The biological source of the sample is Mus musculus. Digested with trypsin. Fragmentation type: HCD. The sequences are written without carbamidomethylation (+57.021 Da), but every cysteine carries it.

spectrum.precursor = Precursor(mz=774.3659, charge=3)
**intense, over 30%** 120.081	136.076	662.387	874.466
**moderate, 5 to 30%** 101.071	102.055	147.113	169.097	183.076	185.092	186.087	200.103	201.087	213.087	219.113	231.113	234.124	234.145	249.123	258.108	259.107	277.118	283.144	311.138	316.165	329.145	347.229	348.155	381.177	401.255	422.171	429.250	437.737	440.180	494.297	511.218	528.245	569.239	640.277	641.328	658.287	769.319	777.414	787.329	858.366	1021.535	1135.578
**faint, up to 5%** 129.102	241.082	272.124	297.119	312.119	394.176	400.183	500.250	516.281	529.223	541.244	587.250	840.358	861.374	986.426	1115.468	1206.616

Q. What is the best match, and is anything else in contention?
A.
- EFYFAEAQEANFPDPAFISK: firm

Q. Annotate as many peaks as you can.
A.
y1 +K: 147.113
y2 +S: 234.145
y3 +I: 347.229
y4 +F: 494.297
y6 +PA: 662.387
y7 +D: 777.414
y8 +P: 874.466
y8^2: 437.737
y9 +F: 1021.535
y10 +N: 1135.578
y11 +A: 1206.616
b2 +EF: 277.118
b3 +Y: 440.180
b4 +F: 587.250
b5 +A: 658.287
b6 +E: 787.329
b7 +A: 858.366
b8 +Q: 986.426
b9 +E: 1115.468
y1-18: 129.102
b2-18: 259.107
b3-18: 422.171
b4-18: 569.239
b5-18: 640.277
b6-18: 769.319
b7-18: 840.358
a1: 102.055
a2: 249.123
internal-PA: 169.097
internal-AE-18: 183.076
internal-PD-28: 185.092
internal-AN: 186.087
internal-AQ: 200.103
internal-AE: 201.087
internal-PD: 213.087
internal-FA: 219.113
internal-QE: 258.108
internal-AEA: 272.124
internal-FY-28: 283.144
internal-FY: 311.138
internal-PAF: 316.165
internal-EAQ: 329.145
internal-FAE: 348.155
internal-PDPA: 381.177
internal-AEAQ: 400.183
internal-PAFI: 429.250
internal-YFAE: 511.218
internal-PAFIS: 516.281
internal-PDPAF: 528.245
internal-PDPAFI: 641.328
immonium Q: 101.071
immonium F: 120.081
immonium Y: 136.076

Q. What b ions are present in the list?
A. b2, b3, b4, b5, b6, b7, b8 and b9.